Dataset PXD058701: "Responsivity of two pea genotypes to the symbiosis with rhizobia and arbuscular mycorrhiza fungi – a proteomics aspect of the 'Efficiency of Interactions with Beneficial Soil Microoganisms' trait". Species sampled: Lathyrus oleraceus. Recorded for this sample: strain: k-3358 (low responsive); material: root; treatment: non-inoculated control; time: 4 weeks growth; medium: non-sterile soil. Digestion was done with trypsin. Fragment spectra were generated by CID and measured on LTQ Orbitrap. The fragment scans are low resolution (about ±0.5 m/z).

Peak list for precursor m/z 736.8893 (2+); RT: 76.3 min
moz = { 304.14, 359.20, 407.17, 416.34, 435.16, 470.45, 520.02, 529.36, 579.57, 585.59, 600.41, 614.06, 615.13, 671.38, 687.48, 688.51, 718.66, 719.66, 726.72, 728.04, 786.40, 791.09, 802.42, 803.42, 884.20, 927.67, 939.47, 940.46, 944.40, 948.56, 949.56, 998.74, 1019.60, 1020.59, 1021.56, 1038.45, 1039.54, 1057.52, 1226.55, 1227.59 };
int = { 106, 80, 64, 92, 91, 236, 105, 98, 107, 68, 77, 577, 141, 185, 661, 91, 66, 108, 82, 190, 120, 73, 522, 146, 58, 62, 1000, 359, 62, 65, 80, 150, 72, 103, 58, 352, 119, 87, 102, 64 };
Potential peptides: {"VFGMVHDSAIQLR": "99%"}
PTMs: none
Mass error: +2.4 ppm
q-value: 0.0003
Order taken from the database: V1-F2, Q11-R13
Peak identities: [(304.14, "b3"), (407.17, "a4"), (416.34, "y3"), (435.16, "b4"), (470.45, "y8^2"), (520.02, "y9^2"), (529.36, "y4"), (585.59, "y10^2"), (600.41, "y5"), (614.06, "y11^2"), (671.38, "b6"), (687.48, "y6"), (688.51, "y6+i"), (728.04, "precursor-18^2"), (786.40, "b7"), (802.42, "y7"), (803.42, "y7+i"), (939.47, "y8"), (940.46, "y8+i"), (944.40, "b9"), (1020.59, "y9-18"), (1038.45, "y9"), (1057.52, "b10"), (1226.55, "y11"), (1227.59, "y11+i")]